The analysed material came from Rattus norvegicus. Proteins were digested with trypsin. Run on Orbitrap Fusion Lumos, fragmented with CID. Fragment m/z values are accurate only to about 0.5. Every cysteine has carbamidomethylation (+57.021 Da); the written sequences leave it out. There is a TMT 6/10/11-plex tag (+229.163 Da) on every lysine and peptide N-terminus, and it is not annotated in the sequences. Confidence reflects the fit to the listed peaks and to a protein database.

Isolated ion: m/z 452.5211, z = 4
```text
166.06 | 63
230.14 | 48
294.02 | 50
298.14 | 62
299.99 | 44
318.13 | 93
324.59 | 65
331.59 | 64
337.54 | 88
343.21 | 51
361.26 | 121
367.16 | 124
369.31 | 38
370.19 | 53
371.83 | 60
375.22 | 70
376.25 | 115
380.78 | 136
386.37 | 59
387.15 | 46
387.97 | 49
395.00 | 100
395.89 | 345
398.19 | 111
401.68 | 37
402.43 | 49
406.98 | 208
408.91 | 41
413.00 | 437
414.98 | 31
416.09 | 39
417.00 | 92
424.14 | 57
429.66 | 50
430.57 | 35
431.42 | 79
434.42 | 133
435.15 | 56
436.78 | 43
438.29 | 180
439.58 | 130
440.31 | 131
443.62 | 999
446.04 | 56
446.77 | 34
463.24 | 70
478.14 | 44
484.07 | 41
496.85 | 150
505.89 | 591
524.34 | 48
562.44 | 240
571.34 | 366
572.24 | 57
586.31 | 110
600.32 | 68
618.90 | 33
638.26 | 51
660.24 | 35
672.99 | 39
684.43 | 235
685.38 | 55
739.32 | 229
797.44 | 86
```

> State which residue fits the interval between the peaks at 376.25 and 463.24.
The two peaks differ by 86.99; this matches serine (S), residue mass 87.03.

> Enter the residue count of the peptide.
It contains 11 residues.

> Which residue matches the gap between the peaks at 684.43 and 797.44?
The residue matching the gap of 113.01 is leucine or isoleucine (L/I), residue mass 113.08.

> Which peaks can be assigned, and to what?
ion	m/z
y6 2+	505.89
y8 3+	413.00
b3	571.34
y7 2+	562.44
b4	684.43
b2-H2O	438.29
y6-H2O 2+	496.85
y4 2+	380.78
y5-H2O 2+	440.31
y1	376.25
y6 3+	337.54
b5	797.44
y2	463.24
y3	600.32
b3 isotope	572.24
b4 isotope	685.38
b1	343.21
b7 2+	524.34
b9 2+	672.99
y8 2+	618.90

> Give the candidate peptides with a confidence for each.
IIDLLLHCHSK (0.99)

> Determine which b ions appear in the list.
b1, b3, b4, b5, b7 and b9.

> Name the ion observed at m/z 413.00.
m/z 413.00 is labelled y8 3+, which refers to the last 8 residues (LLLHCHSK), charge 3+.

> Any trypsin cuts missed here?
It has none.